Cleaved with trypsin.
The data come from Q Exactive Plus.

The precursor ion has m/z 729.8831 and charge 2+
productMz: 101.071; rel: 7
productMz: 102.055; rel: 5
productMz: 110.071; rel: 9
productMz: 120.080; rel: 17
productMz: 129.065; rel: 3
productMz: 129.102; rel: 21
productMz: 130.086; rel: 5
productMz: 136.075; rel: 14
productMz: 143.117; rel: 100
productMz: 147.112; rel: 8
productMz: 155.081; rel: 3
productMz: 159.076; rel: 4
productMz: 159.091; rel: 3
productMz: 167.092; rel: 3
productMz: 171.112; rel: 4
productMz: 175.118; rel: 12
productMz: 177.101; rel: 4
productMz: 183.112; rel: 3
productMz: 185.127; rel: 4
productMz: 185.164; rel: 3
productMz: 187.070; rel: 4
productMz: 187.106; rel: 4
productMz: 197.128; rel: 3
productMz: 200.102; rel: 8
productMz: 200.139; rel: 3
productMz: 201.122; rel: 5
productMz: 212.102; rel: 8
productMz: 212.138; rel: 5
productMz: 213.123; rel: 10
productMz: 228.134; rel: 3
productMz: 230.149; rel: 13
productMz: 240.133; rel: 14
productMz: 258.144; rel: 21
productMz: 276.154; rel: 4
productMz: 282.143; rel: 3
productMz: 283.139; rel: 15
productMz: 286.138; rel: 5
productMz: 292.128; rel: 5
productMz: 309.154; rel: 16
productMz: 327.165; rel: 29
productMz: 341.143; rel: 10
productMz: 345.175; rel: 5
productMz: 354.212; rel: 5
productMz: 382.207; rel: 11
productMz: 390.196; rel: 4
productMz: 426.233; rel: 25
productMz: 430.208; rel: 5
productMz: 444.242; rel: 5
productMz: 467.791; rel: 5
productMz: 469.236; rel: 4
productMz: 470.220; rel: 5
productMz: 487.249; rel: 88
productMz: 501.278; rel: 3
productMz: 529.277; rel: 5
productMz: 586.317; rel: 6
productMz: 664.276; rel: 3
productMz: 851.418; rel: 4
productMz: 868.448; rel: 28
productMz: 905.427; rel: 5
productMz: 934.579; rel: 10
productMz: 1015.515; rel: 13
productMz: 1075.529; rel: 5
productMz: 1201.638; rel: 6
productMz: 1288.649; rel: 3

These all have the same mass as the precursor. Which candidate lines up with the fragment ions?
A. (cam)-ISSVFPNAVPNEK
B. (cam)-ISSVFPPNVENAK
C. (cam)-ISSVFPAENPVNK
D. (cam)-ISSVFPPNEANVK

(A)

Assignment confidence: 90%
Labelled peaks: {"147.112": "y1", "276.154": "y2", "390.196": "y3", "487.249": "y4", "586.317": "y5", "868.448": "y8", "1015.515": "y9", "1288.649": "y12", "171.112": "b1", "258.144": "b2", "345.175": "b3", "444.242": "b4", "129.102": "y1-H2O", "130.086": "y1-NH3", "469.236": "y4-H2O", "470.220": "y4-NH3", "851.418": "y8-NH3", "240.133": "b2-H2O", "327.165": "b3-H2O", "426.233": "b4-H2O", "143.117": "a1", "230.149": "a2", "187.106": "internal SV", "197.128": "internal VP", "212.102": "internal PN", "283.139": "internal PNA", "341.143": "internal PNE", "382.207": "internal PNAV", "430.208": "internal FPNA", "102.055": "imm(E)", "120.080": "imm(F)"}